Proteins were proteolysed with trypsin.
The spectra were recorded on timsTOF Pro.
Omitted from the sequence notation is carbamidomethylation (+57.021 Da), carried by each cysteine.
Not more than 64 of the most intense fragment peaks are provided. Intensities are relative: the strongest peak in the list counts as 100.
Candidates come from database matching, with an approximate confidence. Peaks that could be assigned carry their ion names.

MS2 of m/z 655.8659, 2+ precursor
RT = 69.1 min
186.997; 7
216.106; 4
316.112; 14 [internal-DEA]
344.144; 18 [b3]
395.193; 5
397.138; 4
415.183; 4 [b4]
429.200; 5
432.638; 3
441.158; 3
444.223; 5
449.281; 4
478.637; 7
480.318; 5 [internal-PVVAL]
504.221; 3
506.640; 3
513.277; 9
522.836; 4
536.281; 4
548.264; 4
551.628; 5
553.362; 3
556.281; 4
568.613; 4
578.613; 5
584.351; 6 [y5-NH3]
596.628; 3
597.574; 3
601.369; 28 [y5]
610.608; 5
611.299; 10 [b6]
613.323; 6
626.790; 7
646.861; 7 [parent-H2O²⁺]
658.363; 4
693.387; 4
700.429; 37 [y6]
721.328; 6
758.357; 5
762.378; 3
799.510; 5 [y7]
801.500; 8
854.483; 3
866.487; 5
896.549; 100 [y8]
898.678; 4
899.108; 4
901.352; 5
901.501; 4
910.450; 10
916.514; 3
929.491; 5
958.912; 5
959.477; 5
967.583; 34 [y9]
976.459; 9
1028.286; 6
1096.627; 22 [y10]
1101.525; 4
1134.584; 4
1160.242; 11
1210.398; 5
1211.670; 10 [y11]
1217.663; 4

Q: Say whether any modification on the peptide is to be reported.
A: No, nothing to report.

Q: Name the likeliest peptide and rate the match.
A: VDEAPVVALIER
Probability correct: 99%
Alternatives: none in contention

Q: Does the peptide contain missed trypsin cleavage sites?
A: There are none.

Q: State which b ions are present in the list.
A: b3, b4 and b6.